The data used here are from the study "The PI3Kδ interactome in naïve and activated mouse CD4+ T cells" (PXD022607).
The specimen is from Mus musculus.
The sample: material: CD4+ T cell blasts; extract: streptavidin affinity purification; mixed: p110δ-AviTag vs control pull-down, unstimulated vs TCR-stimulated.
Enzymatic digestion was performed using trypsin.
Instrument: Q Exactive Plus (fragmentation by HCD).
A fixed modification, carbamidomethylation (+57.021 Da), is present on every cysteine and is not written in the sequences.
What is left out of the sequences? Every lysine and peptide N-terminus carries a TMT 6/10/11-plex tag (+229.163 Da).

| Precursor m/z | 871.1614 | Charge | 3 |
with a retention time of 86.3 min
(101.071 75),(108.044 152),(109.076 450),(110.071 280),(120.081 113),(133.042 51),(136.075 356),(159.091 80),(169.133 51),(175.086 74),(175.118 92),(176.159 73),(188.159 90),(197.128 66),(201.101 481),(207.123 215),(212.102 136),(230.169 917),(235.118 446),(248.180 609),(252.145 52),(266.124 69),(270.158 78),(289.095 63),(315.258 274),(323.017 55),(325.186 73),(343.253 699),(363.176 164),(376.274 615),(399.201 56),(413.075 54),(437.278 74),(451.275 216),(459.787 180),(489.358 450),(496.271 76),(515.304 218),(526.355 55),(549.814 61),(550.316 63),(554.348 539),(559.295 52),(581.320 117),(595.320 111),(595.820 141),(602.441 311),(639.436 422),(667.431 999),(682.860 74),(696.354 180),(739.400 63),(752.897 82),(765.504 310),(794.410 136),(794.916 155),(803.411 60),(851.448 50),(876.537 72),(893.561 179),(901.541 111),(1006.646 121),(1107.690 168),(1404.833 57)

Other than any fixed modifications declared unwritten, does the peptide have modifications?
Yes. On the peptide: oxidation on W9.

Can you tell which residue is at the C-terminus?
Lysine (K).

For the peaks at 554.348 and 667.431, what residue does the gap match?
gap=113.083; residue=leucine or isoleucine (L/I); residue mass=113.084

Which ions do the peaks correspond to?
667.431: b4
230.169: whole tag
343.253: b1
376.274: y1
554.348: b3
489.358: y2
235.118: int. PH
639.436: a4
136.075: imm. Y
602.441: y3
765.504: y4
110.071: imm. H
315.258: a1
515.304: b7^2+
451.275: b6^2+
207.123: int. PH-CO
696.354: b9^2+
893.561: y5
1107.690: y7
363.176: int. PHQ
794.916: b11-H2O^2+ isotope
595.820: b8^2+ isotope
794.410: b11-H2O^2+
212.102: int. PN
1006.646: y6
901.541: b6
595.320: b8^2+
752.897: b10^2+
159.091: imm. W
101.071: imm. Q
325.186: int. PNI
876.537: y5-NH3
266.124: int. HQ
289.095: int. QC
1404.833: y9-H2O
526.355: a3
559.295: int. PNIPH
133.042: imm. C(cam)
851.448: b12-NH3^2+

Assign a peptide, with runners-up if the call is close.
LPNIPHQCW[Oxidation]LTLQYLLK
Conf.: 90%
Alternative assignments: none in contention

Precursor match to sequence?
Theoretical m/z = 871.1660, thus error = -5.3 ppm.

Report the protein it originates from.
Phosphatidylinositol 3-kinase regulatory subunit alpha (Pik3r1, P26450), residues 229 to 245.

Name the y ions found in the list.
y1, y2, y3, y4, y5, y6 and y7.